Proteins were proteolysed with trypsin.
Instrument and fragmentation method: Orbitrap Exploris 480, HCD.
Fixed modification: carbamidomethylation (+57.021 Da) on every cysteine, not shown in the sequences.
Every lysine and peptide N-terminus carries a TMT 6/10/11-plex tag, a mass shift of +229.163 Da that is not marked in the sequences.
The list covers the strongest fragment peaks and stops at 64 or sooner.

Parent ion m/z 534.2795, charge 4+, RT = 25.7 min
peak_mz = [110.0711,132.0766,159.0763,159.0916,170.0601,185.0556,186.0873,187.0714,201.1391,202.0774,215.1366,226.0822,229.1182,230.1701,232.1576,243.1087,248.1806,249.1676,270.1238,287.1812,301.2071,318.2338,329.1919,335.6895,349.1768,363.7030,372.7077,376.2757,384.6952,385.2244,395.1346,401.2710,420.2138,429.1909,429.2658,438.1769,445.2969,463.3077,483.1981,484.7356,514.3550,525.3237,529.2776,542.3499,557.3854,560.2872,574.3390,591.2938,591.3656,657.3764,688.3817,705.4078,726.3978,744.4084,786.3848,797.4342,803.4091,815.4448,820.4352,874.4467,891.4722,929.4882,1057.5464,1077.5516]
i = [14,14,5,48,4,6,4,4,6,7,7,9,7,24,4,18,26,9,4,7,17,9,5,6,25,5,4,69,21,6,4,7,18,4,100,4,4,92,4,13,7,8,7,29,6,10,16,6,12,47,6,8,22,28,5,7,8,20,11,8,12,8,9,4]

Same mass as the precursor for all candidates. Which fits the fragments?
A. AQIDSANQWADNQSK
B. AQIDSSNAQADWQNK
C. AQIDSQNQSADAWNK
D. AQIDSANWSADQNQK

A
Matched b and y fragment ions: 16 for A, 6 for B, 6 for C and 8 for D.

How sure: confident
Peak annotations:
m/z 376.2757: y1
m/z 463.3077: y2
m/z 232.1576: y2^2
m/z 591.3656: y3
m/z 705.4078: y4
m/z 820.4352: y5
m/z 891.4722: y6
m/z 1077.5516: y7
m/z 301.2071: b1
m/z 429.2658: b2
m/z 542.3499: b3
m/z 657.3764: b4
m/z 744.4084: b5
m/z 815.4448: b6
m/z 929.4882: b7
m/z 1057.5464: b8
m/z 445.2969: y2-18
m/z 574.3390: y3-17
m/z 287.1812: y3-18^2
m/z 688.3817: y4-17
m/z 803.4091: y5-17
m/z 874.4467: y6-17
m/z 525.3237: b3-17
m/z 726.3978: b5-18
m/z 797.4342: b6-18
m/z 401.2710: a2
m/z 514.3550: a3
m/z 159.0763: internal SA
m/z 186.0873: internal AN
m/z 187.0714: internal AD
m/z 229.1182: internal ID
m/z 243.1087: internal NQ
m/z 429.1909: internal NQW
m/z 159.0916: imm. W
m/z 230.1701: tag ion